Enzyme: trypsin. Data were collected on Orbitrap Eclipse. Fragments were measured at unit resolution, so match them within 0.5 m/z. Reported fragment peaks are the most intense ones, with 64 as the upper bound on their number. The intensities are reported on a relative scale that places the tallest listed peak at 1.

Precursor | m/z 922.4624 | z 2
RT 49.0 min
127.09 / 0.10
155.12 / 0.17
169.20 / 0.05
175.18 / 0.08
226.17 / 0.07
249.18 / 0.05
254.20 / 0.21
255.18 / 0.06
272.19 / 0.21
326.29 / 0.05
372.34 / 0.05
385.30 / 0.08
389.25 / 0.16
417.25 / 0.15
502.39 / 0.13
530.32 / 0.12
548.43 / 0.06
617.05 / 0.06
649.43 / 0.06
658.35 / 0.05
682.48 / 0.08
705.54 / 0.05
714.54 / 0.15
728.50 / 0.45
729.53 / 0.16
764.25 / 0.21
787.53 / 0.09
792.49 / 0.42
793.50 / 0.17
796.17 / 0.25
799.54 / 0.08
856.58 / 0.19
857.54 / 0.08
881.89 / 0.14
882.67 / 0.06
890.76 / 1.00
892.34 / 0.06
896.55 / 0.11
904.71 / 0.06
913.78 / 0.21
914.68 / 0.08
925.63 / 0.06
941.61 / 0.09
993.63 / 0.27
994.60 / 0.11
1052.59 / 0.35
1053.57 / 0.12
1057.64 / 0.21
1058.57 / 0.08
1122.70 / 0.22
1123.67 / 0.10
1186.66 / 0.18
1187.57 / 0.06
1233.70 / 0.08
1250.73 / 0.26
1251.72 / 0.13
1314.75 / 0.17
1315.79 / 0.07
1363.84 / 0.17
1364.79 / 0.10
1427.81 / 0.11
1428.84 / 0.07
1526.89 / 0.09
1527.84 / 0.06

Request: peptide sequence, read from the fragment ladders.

The precursor is at m/z 922.4624, its charge is 2+, and its neutral mass is 1842.910 Da.

y series | from C-terminus | start H2O + H+ (19.018):
y1 175.18: +156.16 = R
y2 272.19: +97.01 = P
y3 385.30: +113.11 = L/I
y4 548.43: +163.13 = Y
y6 792.49: +244.06 = a gap that could be D + E, or F + P, or L/I + M, or M(+15.99) + P
y8 1057.64: +265.15 = a gap that could be H + K/Q
y9 1186.66: +129.02 = E
y10 1314.75: +128.09 = K/Q
y11 1427.81: +113.06 = L/I
From the last y ion up to MH+: 416.11 = a gap (residues unknown)

b-ion series, N-terminus onward, starting at 1.007 (a proton):
b2 155.12: +154.11 = a gap that could be G + P
b3 254.20: +99.08 = V
b4 417.25: +163.05 = Y
b5 530.32: +113.07 = L/I
b6 658.35: +128.03 = K/Q
b7 787.53: +129.18 = E
b9 1052.59: +265.06 = a gap that could be H + K/Q

From these steps alone: [gap 154.11]VYL(K/Q)E[gap 265.06][gap 244.06]YLPR. Mass does not tell L from I, so L stands for either.

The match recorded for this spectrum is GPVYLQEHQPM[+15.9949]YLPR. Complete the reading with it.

GP weighs 154.074, for the gap of 154.11.
HQ weighs 265.117, for the gap of 265.06.
PM[+15.9949] weighs 244.088, for the gap of 244.06.
The whole peptide comes to 1842.909 Da, against 1842.910 measured.

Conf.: very high
What each peak is: y1+ +R 175.18; y2+ +P 272.19; y3+ +L 385.30; y4+ +Y 548.43; y6+ +PM[+15.9949] 792.49; y8+ +HQ 1057.64; y9+ +E 1186.66; y10+ +Q 1314.75; y11+ +L 1427.81; y11++ 714.54; y12++ +Y 796.17; b2+ +GP 155.12; b3+ +V 254.20; b4+ +Y 417.25; b5+ +L 530.32; b6+ +Q 658.35; b7+ +E 787.53; b9+ +HQ 1052.59; y11-H2O++ 705.54; a2+ 127.09; a3+ 226.17; a4+ 389.25; a5+ 502.39; a8+ 896.55; precursor-H2O++ 913.78; y6+ isotope 793.50; b9+ isotope 1053.57; y8+ isotope 1058.57; y9+ isotope 1187.57; y10+ isotope 1315.79; y11+ isotope 1428.84